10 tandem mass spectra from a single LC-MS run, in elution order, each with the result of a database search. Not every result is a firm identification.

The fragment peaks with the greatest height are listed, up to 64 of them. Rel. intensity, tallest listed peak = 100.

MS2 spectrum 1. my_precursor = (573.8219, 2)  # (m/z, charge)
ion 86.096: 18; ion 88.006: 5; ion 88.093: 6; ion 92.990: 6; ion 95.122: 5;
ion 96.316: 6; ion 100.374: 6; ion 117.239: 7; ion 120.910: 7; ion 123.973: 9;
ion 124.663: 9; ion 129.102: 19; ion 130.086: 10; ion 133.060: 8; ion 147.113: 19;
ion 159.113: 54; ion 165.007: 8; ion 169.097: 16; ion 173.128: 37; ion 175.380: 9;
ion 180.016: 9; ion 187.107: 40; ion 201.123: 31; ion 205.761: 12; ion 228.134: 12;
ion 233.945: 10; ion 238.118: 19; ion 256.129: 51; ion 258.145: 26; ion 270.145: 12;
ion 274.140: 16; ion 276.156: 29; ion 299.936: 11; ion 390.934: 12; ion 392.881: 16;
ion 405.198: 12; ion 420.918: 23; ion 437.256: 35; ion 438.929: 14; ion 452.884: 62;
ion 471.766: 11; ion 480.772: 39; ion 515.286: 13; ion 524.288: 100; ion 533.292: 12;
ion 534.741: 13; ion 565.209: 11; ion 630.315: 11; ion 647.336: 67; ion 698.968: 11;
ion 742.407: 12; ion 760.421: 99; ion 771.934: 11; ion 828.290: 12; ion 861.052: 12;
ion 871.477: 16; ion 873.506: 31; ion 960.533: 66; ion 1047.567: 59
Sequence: none found

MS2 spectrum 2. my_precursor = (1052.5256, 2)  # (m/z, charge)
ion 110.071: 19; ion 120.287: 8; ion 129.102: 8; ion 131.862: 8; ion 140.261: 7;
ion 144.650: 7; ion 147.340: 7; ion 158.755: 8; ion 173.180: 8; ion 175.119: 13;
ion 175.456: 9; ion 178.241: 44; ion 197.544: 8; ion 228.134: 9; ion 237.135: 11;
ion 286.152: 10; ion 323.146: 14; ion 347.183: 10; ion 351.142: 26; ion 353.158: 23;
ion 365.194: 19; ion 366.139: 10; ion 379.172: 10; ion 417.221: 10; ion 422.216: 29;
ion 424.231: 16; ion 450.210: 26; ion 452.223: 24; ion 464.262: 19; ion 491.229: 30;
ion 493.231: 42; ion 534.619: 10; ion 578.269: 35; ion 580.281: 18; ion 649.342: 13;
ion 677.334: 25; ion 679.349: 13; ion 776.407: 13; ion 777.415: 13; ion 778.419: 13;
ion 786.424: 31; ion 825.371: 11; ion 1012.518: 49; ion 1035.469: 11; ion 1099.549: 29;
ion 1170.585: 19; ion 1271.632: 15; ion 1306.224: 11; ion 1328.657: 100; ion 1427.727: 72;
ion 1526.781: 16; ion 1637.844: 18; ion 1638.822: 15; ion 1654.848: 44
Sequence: S(-h2o)GSHVQVVGTASPEGGAALNQR [45%]; SGS(-h2o)HVQVVGTASPEGGAALNQR [45%]; another sequence or form [10%]
Interpreted peaks under the best match:
175.119 → y1+
417.221 → y3+
786.424 → y8+
1012.518 → y10+
1099.549 → y11+
1170.585 → y12+
1271.632 → y13+
1328.657 → y14+
1427.727 → y15+
1526.781 → y16+
1654.848 → y17+
351.142 → b4+
450.210 → b5+
578.269 → b6+
677.334 → b7+
776.407 → b8+
286.152 → y2-NH3+
1637.844 → y17-NH3+
323.146 → a4+
422.216 → a5+
649.342 → a7+
228.134 → int(VQ)
237.135 → int(HV)
365.194 → int(HVQ)
452.223 → int(SHVQ)
464.262 → int(HVQV)
110.071 → imm. H
777.415 → b8+ isotope

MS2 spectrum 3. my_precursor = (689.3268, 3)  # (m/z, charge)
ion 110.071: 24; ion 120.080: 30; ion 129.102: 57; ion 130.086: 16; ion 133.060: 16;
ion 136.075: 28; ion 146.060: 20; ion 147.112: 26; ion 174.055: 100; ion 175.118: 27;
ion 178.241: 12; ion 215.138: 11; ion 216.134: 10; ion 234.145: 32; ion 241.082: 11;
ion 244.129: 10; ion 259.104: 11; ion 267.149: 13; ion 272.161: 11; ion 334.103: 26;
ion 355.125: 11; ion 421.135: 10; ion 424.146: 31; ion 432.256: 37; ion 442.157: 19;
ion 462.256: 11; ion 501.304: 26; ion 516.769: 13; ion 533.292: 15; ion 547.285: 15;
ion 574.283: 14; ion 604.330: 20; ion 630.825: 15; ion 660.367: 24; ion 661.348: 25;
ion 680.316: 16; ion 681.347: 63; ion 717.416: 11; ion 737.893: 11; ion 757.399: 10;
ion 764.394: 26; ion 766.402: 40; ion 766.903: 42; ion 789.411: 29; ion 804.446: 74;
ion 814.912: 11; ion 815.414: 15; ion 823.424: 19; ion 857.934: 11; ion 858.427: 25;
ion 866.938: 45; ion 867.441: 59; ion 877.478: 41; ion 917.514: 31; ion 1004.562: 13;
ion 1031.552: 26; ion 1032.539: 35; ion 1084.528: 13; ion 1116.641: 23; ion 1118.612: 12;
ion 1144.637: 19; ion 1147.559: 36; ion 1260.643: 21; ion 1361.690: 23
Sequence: DW(diox)SNGLTLDDKEIDKER [90%]
Theoretical neutral mass: 2064.9600 Da
Interpreted peaks:
175.118 → y1+
432.256 → y3+
547.285 → y4+
660.367 → y5+
789.411 → y6+
917.514 → y7+
1032.539 → y8+
516.769 → y8++
1147.559 → y9+
574.283 → y9++
1260.643 → y10+
630.825 → y10++
1361.690 → y11+
681.347 → y11++
737.893 → y12++
766.402 → y13++
823.424 → y14++
866.938 → y15++
334.103 → b2+
421.135 → b3+
757.399 → y13-H2O++
814.912 → y14-NH3++
857.934 → y15-H2O++
858.427 → y15-NH3++
259.104 → int(SNG)
272.161 → int(GLT)
766.903 → y13++ isotope
815.414 → y14-NH3++ isotope
867.441 → y15++ isotope

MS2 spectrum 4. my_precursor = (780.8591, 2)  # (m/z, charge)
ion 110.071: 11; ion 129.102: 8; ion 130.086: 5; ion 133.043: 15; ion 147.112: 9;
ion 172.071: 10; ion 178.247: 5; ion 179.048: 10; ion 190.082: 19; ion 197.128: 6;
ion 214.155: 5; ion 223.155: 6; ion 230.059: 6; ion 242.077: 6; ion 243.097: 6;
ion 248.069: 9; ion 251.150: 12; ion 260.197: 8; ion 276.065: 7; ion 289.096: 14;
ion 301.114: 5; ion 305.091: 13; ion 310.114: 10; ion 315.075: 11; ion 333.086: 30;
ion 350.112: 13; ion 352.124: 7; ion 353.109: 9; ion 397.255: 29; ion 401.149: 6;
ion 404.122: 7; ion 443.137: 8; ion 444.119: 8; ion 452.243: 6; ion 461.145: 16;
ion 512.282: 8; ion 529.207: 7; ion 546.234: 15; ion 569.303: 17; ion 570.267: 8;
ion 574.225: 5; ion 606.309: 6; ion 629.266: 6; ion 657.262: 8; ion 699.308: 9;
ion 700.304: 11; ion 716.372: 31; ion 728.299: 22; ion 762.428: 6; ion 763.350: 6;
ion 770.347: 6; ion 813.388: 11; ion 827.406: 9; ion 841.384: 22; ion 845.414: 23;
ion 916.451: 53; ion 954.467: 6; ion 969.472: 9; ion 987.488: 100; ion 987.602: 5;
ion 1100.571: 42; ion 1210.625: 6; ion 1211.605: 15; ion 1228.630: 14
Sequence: GN(deam)C(cam)QIAAEFGDHIK [95%]
Theoretical neutral mass: 1559.7038 Da
Interpreted peaks:
147.112 → y1+
260.197 → y2+
397.255 → y3+
512.282 → y4+
569.303 → y5+
716.372 → y6+
845.414 → y7+
916.451 → y8+
987.488 → y9+
1100.571 → y10+
1228.630 → y11+
333.086 → b3+
461.145 → b4+
574.225 → b5+
129.102 → y1-H2O+
130.086 → y1-NH3+
827.406 → y7-H2O+
969.472 → y9-H2O+
1210.625 → y11-H2O+
1211.605 → y11-NH3+
606.309 → y11-NH3++
315.075 → b3-H2O+
443.137 → b4-H2O+
444.119 → b4-NH3+
305.091 → a3+
546.234 → a5+
223.155 → int(HI-CO)
248.069 → int(N(deam)C(cam)-CO)
251.150 → int(HI)
276.065 → int(N(deam)C(cam))
289.096 → int(C(cam)Q)
310.114 → int(GDH)
404.122 → int(N(deam)C(cam)Q)
110.071 → imm. H
133.043 → imm. C(cam)

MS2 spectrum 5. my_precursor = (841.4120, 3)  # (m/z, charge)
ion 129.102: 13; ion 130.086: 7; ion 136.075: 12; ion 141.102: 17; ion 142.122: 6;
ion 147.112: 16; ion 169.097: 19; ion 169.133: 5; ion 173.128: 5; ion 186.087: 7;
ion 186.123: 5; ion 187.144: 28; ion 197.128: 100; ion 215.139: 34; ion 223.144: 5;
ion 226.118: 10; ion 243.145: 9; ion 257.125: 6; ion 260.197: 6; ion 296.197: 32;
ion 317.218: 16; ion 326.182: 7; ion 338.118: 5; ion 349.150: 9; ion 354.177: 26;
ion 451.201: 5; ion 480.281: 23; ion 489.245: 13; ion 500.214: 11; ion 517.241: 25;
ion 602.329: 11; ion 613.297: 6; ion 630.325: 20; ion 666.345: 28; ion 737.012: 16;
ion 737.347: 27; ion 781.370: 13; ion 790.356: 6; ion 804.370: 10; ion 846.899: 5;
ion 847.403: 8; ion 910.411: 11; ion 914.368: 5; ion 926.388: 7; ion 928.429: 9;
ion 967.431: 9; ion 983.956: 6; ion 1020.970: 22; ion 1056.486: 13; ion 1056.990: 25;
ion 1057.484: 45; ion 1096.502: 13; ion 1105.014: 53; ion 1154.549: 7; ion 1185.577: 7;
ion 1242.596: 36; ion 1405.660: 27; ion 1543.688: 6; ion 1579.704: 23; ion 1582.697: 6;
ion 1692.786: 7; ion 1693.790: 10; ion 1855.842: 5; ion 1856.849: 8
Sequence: unassigned

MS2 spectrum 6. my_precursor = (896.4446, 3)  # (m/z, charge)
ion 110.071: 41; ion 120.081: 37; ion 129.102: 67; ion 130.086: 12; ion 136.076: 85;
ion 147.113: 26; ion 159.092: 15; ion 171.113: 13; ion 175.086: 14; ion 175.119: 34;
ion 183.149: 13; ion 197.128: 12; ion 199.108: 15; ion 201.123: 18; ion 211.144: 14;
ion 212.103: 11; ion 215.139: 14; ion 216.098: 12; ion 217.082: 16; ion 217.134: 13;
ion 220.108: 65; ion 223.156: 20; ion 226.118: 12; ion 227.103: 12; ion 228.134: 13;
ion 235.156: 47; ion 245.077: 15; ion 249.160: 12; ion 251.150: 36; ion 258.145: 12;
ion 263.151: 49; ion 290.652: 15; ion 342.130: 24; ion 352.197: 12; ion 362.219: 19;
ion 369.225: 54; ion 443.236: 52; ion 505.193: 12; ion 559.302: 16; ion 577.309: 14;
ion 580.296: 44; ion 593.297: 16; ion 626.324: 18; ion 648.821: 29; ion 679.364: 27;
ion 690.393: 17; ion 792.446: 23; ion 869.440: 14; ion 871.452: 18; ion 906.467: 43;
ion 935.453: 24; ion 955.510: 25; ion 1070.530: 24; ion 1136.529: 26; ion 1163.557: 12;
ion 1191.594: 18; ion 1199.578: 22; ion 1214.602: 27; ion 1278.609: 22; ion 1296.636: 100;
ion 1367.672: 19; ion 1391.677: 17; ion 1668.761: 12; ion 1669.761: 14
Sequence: (+26)-VHVGSALTDLGDEAPEDYIVHGPNR [85%]; another sequence or form [15%]
Theoretical neutral mass: 2686.2987 Da
Interpreted peaks:
175.119 → y1+
443.236 → y4+
580.296 → y5+
290.652 → y5++
679.364 → y6+
792.446 → y7+
955.510 → y8+
1070.530 → y9+
1199.578 → y10+
1296.636 → y11+
648.821 → y11++
1367.672 → y12+
1668.761 → y15+
1163.557 → y22++
263.151 → b2+
362.219 → b3+
577.309 → b6+
690.393 → b7+
906.467 → b9+
1191.594 → b12+
1391.677 → b14+
1278.609 → y11-H2O+
559.302 → b6-H2O+
235.156 → a2+
171.113 → int(LG)
197.128 → int(LT-H2O)
199.108 → int(PE-CO)
212.103 → int(PN)
215.139 → int(LT)
216.098 → int(GSA)
217.082 → int(TD)
227.103 → int(PE)
245.077 → int(DE)
342.130 → int(PED)
505.193 → int(PEDY)
110.071 → imm. H
136.076 → imm. Y
1669.761 → y15+ isotope

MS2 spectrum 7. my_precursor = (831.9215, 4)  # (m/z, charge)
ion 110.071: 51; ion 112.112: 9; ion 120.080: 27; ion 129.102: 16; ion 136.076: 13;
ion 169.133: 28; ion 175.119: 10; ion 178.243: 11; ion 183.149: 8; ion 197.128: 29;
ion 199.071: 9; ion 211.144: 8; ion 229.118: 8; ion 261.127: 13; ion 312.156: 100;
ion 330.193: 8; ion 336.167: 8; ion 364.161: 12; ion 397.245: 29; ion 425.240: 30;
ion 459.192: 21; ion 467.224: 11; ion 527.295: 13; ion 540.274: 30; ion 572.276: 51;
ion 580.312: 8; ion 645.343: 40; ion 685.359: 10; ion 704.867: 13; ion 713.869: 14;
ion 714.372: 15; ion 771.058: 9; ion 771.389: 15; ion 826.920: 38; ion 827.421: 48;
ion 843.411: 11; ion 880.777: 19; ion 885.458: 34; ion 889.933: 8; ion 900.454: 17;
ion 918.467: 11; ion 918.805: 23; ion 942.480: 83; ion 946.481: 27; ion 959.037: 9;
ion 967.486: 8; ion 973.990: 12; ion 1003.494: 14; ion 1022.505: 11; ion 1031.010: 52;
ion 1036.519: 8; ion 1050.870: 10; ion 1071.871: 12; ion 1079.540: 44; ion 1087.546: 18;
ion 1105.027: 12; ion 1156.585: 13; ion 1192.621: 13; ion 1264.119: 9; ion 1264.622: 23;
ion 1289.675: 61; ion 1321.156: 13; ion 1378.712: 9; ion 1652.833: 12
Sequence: (+26)-IGDLM(ox)IITDHINFFPEHPLHGPNFPTGPR [85%]; another sequence or form [15%]
Theoretical neutral mass: 3323.6550 Da
Interpreted peaks:
175.119 → y1+
527.295 → y5+
885.458 → y8+
942.480 → y9+
1079.540 → y10+
540.274 → y10++
1192.621 → y11+
1289.675 → y12+
645.343 → y12++
713.869 → y13++
1652.833 → y15+
826.920 → y15++
900.454 → y16++
973.990 → y17++
1031.010 → y18++
1087.546 → y19++
771.058 → y20+++
1264.119 → y22++
880.777 → y23+++
918.467 → y24+++
967.486 → y25+++
197.128 → b2+
312.156 → b3+
425.240 → b4+
572.276 → b5+
685.359 → b6+
1378.712 → b12+
704.867 → y13-H2O++
1022.505 → y18-NH3++
112.112 → a1+
169.133 → a2+
397.245 → a4+
827.421 → p-H2O++++
183.149 → int(PL-CO)
211.144 → int(PL)
229.118 → int(DL)
261.127 → int(LM(ox))
364.161 → int(PEH)
467.224 → int(ITDH)
110.071 → imm. H
120.080 → imm. F
714.372 → y13++ isotope
771.389 → y20+++ isotope
918.805 → y24+++ isotope
1264.622 → y22++ isotope

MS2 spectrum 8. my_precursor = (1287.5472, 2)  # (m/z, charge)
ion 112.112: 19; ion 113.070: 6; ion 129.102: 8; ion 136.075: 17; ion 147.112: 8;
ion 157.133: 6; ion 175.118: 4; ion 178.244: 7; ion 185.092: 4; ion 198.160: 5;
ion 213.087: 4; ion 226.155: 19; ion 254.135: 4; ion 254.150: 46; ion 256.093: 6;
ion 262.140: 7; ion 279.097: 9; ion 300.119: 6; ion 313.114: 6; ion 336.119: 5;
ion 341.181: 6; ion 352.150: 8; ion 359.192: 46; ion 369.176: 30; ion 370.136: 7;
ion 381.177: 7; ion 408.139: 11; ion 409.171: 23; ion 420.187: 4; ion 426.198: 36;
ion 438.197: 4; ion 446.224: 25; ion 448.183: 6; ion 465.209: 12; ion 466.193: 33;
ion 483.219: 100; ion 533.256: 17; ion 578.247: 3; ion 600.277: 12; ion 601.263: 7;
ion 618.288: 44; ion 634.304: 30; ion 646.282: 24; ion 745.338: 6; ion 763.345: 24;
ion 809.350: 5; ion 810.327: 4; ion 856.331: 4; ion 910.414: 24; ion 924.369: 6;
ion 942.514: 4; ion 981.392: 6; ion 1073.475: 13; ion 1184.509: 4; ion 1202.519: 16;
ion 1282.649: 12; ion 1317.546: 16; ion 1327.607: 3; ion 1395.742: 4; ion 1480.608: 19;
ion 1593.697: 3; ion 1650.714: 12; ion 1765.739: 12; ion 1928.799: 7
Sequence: (+26)-INDGGYYDGLYDEYFETSSPDK [85%]; another sequence or form [15%]
Theoretical neutral mass: 2573.0758 Da
Interpreted peaks:
147.112 → y1+
262.140 → y2+
359.192 → y3+
446.224 → y4+
533.256 → y5+
634.304 → y6+
763.345 → y7+
910.414 → y8+
1073.475 → y9+
1202.519 → y10+
1317.546 → y11+
1480.608 → y12+
1593.697 → y13+
1650.714 → y14+
1765.739 → y15+
1928.799 → y16+
254.150 → b2+
369.176 → b3+
426.198 → b4+
483.219 → b5+
646.282 → b6+
809.350 → b7+
924.369 → b8+
981.392 → b9+
129.102 → y1-H2O+
745.338 → y7-H2O+
1184.509 → y10-H2O+
352.150 → b3-NH3+
409.171 → b4-NH3+
465.209 → b5-H2O+
466.193 → b5-NH3+
112.112 → a1+
226.155 → a2+
341.181 → a3+
618.288 → a6+
185.092 → int(SP)
213.087 → int(PD)
279.097 → int(YD)
300.119 → int(SPD)
336.119 → int(YDG)
408.139 → int(YDE)
136.075 → imm. Y

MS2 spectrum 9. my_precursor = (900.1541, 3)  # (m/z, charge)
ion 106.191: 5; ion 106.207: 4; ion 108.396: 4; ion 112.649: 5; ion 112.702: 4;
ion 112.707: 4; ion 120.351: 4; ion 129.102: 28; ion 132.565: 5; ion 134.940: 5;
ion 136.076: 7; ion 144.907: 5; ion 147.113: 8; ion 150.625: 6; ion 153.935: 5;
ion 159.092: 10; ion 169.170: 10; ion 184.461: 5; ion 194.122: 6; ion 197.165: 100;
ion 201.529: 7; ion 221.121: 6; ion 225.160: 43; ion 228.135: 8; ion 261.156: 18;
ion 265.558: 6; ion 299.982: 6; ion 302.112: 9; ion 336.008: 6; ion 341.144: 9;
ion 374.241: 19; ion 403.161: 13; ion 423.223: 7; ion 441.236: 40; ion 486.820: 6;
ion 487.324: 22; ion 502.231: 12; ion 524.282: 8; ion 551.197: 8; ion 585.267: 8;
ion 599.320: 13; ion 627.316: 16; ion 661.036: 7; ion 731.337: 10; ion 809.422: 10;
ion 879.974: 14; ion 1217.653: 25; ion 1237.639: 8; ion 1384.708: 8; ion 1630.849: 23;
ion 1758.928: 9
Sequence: (+26)-VVTDWVTIKPNTTPENYNILIGGK [40%]; another sequence or form [60%]
Interpreted peaks:
147.113 → y1+
261.156 → y3+
374.241 → y4+
487.324 → y5+
1217.653 → y11+
1630.849 → y15+
1758.928 → y16+
879.974 → y16++
1237.639 → y22++
225.160 → b2+
441.236 → b4+
627.316 → b5+
129.102 → y1-H2O+
423.223 → b4-H2O+
809.422 → b7-H2O+
197.165 → a2+
599.320 → a5+
228.135 → int(NI)
302.112 → int(DW)
341.144 → int(PEN)
403.161 → int(TDW)
502.231 → int(VTDW)
731.337 → int(PENYNI)
136.076 → imm. Y
159.092 → imm. W

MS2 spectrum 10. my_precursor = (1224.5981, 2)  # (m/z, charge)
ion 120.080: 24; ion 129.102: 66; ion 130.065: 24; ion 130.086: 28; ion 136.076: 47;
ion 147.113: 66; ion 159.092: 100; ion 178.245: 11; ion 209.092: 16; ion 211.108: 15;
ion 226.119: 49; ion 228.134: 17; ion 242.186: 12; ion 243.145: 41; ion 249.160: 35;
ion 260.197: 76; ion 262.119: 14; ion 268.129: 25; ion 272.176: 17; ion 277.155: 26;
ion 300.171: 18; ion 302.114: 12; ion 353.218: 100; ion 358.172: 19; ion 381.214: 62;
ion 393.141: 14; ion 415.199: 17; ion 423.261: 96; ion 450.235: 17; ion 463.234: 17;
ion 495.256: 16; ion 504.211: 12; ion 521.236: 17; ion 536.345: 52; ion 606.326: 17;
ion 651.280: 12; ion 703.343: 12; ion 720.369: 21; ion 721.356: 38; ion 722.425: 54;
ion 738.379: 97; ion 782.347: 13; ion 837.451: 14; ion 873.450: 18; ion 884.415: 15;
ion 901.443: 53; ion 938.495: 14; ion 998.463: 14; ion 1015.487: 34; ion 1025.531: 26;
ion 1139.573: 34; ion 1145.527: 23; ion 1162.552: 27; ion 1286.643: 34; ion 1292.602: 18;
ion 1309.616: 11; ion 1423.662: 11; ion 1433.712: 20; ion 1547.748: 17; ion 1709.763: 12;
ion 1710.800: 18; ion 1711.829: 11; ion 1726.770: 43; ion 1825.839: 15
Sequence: LN(-nh3)GINKDYNFFNSTDWLYLK [60%]; another sequence or form [40%]
Interpreted peaks:
147.113 → y1+
260.197 → y2+
423.261 → y3+
536.345 → y4+
722.425 → y5+
837.451 → y6+
938.495 → y7+
1025.531 → y8+
1139.573 → y9+
1286.643 → y10+
1433.712 → y11+
1547.748 → y12+
1825.839 → y14+
211.108 → b2+
268.129 → b3+
381.214 → b4+
495.256 → b5+
738.379 → b7+
901.443 → b8+
1015.487 → b9+
1162.552 → b10+
1309.616 → b11+
1423.662 → b12+
1726.770 → b15+
129.102 → y1-H2O+
130.086 → y1-NH3+
242.186 → y2-H2O+
606.326 → b6-NH3+
720.369 → b7-H2O+
721.356 → b7-NH3+
884.415 → b8-NH3+
998.463 → b9-NH3+
1145.527 → b10-NH3+
1292.602 → b11-NH3+
353.218 → a4+
873.450 → a8+
228.134 → int(IN)
243.145 → int(NK)
249.160 → int(LY-CO)
262.119 → int(NF)
272.176 → int(WL-CO)
277.155 → int(LY)
300.171 → int(WL)
302.114 → int(DW)
358.172 → int(NKD)
393.141 → int(DYN)
415.199 → int(DWL)
463.234 → int(WLY)
521.236 → int(NKDY)
120.080 → imm. F
136.076 → imm. Y
159.092 → imm. W

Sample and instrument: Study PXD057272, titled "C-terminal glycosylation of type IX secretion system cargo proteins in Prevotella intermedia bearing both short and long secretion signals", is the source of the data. Sample species: Prevotella intermedia ATCC 25611 = DSM 20706. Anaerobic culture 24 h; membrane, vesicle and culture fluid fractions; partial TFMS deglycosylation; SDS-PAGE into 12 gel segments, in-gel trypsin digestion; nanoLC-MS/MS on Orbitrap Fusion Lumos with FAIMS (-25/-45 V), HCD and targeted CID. The sample: strain: ATCC 25611; medium: brain-heart infusion and tryptic soy broth with hemin, vitamin K and cysteine; time: 24 h growth. Enzymatic digestion was performed using trypsin. What were the spectra measured on? Orbitrap Fusion Lumos.